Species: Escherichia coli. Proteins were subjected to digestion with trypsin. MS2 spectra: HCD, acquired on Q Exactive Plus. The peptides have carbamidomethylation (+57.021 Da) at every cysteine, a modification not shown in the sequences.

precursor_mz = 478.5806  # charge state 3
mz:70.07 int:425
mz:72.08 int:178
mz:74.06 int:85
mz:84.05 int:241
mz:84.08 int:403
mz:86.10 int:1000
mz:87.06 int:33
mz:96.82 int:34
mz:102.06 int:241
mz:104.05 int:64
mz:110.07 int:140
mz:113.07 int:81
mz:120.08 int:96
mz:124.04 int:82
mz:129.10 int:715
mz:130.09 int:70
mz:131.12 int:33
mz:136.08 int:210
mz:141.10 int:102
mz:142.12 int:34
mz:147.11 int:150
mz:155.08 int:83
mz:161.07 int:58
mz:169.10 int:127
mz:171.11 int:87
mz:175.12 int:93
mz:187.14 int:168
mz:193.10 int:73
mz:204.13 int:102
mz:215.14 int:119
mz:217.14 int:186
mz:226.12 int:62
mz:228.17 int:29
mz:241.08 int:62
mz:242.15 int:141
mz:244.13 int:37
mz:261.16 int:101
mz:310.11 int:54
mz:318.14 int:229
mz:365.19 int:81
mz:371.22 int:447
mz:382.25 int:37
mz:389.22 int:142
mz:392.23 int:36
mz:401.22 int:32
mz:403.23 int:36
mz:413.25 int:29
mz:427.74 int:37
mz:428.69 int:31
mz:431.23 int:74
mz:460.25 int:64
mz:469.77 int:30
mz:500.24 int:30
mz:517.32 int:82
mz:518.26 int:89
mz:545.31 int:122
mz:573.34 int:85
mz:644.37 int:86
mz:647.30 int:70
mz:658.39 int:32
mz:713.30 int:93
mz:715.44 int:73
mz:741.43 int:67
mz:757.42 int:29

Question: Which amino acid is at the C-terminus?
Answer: K, that is, lysine.

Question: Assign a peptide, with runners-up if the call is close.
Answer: KVPGYLEEEGANK
Match probability: 99%

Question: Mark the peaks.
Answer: {"y1": 147.11, "y1^2": 74.06, "y2": 261.16, "y4": 389.22, "y5": 518.26, "y6": 647.30, "b2": 228.17, "b4": 382.25, "b5": 545.31, "b6": 658.39, "y1-H2O": 129.10, "y1-NH3": 130.09, "y2-NH3": 244.13, "y5-H2O": 500.24, "a5": 517.32, "internal PGY": 318.14, "internal PGYL": 431.23, "immonium P": 70.07, "immonium V": 72.08, "immonium E-H2O": 84.05, "immonium K-NH3": 84.08, "immonium L/I": 86.10, "immonium N": 87.06, "immonium E": 102.06, "immonium Y": 136.08}